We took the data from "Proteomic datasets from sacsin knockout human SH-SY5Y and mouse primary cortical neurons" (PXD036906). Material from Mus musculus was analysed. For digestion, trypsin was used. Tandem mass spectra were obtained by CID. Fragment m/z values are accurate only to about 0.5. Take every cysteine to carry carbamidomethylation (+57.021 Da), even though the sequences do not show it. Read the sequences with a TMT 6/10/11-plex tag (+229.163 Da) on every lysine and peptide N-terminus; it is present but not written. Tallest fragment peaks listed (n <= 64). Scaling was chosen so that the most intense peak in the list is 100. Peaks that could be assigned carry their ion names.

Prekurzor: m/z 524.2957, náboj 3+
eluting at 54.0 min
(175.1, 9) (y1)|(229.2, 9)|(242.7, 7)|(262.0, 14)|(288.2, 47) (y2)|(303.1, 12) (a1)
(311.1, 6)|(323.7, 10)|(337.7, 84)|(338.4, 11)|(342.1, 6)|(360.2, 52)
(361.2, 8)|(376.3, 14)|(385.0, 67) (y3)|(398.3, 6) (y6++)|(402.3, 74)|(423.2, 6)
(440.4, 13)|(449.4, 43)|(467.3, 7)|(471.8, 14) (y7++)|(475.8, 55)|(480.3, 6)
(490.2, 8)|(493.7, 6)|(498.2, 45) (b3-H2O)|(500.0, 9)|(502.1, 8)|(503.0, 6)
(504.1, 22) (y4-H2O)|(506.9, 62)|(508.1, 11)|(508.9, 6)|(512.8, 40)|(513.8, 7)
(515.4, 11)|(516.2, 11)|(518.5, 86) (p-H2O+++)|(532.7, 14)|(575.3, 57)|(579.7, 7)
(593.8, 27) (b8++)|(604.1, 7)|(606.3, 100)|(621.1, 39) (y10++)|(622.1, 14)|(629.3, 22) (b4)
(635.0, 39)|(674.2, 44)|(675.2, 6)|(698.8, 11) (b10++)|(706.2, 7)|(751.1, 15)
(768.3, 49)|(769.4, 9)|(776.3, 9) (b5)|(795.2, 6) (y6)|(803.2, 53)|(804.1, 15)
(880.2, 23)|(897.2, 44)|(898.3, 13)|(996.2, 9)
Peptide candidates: {"TQGIFCIHPLR": 0.99}
Molecular formula: C68[13C]4H116N19[15N]O17S
Calculated mass: 1569.8653 Da
Precursor error: +0.0 ppm
Intensity explained: 27%
Bonds covered: 6 of 10
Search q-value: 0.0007
Protein's organism: Mus musculus
Stretches of unproven order: Q2-I4, C6-H8